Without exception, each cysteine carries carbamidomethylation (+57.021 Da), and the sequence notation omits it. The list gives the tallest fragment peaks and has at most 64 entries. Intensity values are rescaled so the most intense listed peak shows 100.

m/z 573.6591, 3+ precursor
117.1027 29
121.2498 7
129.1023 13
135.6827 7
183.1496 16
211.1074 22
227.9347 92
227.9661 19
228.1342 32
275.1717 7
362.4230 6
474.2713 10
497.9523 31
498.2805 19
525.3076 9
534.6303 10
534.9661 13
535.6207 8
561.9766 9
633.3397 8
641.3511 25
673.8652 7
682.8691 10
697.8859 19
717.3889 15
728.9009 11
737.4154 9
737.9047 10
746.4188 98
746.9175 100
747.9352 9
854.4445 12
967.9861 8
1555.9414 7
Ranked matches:
1) VQPLGKELHKDAQQK (confidence 99%)
PTMs: none; Formula: C75H127N23O23; Monoisotopic mass: 1717.9475 Da; Share of listed intensity explained: 53%; Cleavages seen: 7 of 14; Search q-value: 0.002; Protein match: Apolipoprotein A-I (Apoa1, G5BQH5); Location: 142-156; Species: Heterocephalus glaber; Precursor neutral mass: 1717.955 Da; Order not shown by the fragments: V1-Q2, G5-L8, K10-D11, A12-Q13, Q14-K15
Annotation:
129.1023,y_1-18
211.1074,b_2-17
228.1342,b_2
275.1717,y_2
474.2713,y_4
641.3511,y_11^2+
697.8859,y_12^2+
717.3889,y_6
737.4154,y_13-18^2+
737.9047,y_13-17^2+
746.4188,y_13^2+
746.9175,y_13^2+ isotope
854.4445,y_7

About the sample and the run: The study's record names Mus musculus and Heterocephalus glaber. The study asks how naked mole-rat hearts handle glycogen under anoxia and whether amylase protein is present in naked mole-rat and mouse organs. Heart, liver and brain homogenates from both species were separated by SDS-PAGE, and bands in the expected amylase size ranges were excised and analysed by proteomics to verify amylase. Digestion protease: trypsin. These are HCD spectra acquired on Orbitrap Exploris 480.